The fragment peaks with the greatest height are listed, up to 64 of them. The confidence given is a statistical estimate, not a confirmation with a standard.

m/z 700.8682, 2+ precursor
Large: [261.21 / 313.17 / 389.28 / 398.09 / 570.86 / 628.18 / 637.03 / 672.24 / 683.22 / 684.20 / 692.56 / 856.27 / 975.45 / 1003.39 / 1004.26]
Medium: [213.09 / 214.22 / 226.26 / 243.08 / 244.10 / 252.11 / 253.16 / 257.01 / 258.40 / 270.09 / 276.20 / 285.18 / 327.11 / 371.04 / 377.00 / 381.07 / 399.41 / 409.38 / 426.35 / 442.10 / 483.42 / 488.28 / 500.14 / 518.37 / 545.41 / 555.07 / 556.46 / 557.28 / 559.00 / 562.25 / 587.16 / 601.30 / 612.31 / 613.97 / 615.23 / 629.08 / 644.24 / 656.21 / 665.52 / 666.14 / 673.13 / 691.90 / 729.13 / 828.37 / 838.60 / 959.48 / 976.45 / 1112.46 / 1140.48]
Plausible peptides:
#1 RLTEATPSFHNK (0.98)
Elemental formula: C61H97N19O19
Mass error: +0.7 ppm
Intensity explained: 41%
Bonds covered: 7 of 11
From protein: Shikimate dehydrogenase (NADP(+)) (aroE, P54374)
Protein's organism: Bacillus subtilis
Neutral mass: 1399.722 Da
Order not fixed by the main ion series: R1-L2, A5-T6, P7-S8, N11-K12
Peak identities: 243.08 y2-H2O, 252.11 b2-H2O, 261.21 y2, 270.09 b2, 371.04 b3, 381.07 y3-NH3, 398.09 y3, 500.14 b4, 570.86 b10++, 644.24 a6, 672.24 b6, 691.90 precursor-H2O++, 692.56 precursor-NH3++, 729.13 y6, 828.37 a8, 856.27 b8, 1003.39 b9, 1004.26 b9 iso1, 1112.46 a10, 1140.48 b10

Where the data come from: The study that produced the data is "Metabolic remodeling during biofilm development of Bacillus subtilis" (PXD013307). The sample analysed here came from Bacillus subtilis subsp. subtilis NCIB 3610 = ATCC 6051 = DSM 10. The sample: strain: NCIB 3610; material: pellicle biofilm cells; time: 32 h. Digest: trypsin. Fragmentation was carried out by HCD. Fragment m/z values are accurate only to about 0.5.